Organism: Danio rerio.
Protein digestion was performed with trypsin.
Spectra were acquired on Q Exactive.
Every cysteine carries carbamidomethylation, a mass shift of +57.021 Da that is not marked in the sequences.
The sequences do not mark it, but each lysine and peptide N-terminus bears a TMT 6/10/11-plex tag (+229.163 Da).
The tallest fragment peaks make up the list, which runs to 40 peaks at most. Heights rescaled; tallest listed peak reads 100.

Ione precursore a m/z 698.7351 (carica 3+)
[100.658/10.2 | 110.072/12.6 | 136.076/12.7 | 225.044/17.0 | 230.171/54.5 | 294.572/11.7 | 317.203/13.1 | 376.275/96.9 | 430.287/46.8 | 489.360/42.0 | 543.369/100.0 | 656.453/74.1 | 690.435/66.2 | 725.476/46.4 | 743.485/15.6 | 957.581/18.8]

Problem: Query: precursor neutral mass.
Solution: Neutral mass: 2093.183 Da; formula: (m/z − 1.00728) × 3.

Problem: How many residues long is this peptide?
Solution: Its length is 16 residues.

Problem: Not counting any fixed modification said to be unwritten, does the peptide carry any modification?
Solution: No, there is none to report.

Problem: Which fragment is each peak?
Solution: 230.171: intact tag, 317.203: b1, 376.275: y1, 430.287: b2, 489.360: y2, 543.369: b3, 656.453: b4, 690.435: y4, 725.476: b5-H2O, 743.485: b5, 957.581: b7

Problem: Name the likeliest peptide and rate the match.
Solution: {"SLIISVDSSSSVSNIK": "99%"}

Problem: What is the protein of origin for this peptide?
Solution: Apolipoprotein Bb, tandem duplicate 1 isoform X1 (apobb.1, A0A8M2B7H0), residues 2767 to 2782.